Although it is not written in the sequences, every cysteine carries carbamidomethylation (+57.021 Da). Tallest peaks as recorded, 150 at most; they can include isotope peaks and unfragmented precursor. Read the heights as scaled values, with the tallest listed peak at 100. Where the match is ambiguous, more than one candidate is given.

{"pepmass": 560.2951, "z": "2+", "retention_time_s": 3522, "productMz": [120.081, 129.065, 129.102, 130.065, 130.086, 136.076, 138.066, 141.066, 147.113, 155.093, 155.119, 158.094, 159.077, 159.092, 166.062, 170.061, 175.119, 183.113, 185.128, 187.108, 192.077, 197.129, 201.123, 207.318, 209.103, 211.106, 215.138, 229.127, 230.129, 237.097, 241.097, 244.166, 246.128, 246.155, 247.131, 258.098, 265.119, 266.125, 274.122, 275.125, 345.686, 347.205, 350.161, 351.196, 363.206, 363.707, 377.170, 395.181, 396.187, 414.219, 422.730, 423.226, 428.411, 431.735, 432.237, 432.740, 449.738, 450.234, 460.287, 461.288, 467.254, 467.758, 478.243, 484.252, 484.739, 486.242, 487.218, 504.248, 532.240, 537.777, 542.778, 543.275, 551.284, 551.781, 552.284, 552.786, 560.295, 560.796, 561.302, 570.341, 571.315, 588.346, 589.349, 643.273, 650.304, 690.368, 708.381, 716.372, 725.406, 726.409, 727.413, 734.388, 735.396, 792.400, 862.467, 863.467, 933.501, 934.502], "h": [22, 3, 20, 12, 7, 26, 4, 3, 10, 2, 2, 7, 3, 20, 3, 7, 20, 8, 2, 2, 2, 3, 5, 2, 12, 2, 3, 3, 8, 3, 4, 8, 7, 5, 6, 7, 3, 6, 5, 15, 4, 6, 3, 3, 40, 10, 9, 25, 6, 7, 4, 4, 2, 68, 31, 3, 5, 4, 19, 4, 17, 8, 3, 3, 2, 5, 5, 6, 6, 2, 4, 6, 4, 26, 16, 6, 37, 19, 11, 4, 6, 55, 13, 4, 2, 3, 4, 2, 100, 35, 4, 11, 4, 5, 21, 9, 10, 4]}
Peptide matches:
  WAHHQLTAR	99%
Modified residues: none
Formula: C50H74N18O12
Cleavages seen: 8 of 8
Order not shown by the fragments: none
Fragment assignments: 158.094 (y1-NH3); 159.092 (Imm-W); 175.119 (y1); 197.129 (internal LT-H2O); 209.103 (internal AH); 215.138 (internal LT); 229.127 (y2-NH3); 230.129 (a2); 246.155 (y2); 247.131 (internal HH-CO); 266.125 (internal HQ); 275.125 (internal HH); 347.205 (y3); 363.206 (y6(2+)); 363.707 (y6(2+) M+1); 377.170 (b3-H2O); 395.181 (b3); 396.187 (b3 M+1); 422.730 (y7-H2O(2+)); 423.226 (y7-NH3(2+)); 431.735 (y7(2+)); 432.237 (y7(2+) M+1); 432.740 (y7(2+) M+2); 460.287 (y4); 461.288 (y4 M+1); 467.254 (y8(2+)); 467.758 (y8(2+) M+1); 504.248 (a4); 532.240 (b4); 551.284 (precursor-H2O(2+)); 551.781 (precursor-NH3(2+)); 552.284 (precursor-NH3(2+) M+1); 552.786 (precursor-NH3(2+) M+2); 560.295 (precursor(2+)); 560.796 (precursor(2+) M+1); 561.302 (precursor(2+) M+2); 570.341 (y5-H2O); 571.315 (y5-NH3); 588.346 (y5); 589.349 (y5 M+1); 643.273 (b5-NH3); 708.381 (y6-NH3); 725.406 (y6); 726.409 (y6 M+1); 727.413 (y6 M+2); 862.467 (y7); 863.467 (y7 M+1); 933.501 (y8); 934.502 (y8 M+1)

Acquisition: Proteolysis was carried out with trypsin. The mass spectrometer was Q Exactive HF.